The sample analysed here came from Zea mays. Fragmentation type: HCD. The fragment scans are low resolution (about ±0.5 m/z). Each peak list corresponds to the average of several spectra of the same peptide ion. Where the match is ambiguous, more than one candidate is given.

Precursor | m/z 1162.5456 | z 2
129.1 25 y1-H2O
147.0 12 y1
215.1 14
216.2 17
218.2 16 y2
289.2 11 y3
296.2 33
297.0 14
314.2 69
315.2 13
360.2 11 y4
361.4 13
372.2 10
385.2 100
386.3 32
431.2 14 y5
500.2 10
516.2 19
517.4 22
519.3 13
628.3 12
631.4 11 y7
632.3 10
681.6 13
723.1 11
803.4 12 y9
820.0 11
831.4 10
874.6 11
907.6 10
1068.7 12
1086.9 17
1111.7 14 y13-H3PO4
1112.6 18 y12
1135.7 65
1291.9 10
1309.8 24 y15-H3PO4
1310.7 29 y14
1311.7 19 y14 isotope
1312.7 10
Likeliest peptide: ATVAMDISKPTPAAS[+79.9663]GDEAAAAAK
Est. probability: 70%
Also possible: ATVAMDISKPT[+79.9663]PAASGDEAAAAAK 10%
The site of the modification is ambiguous.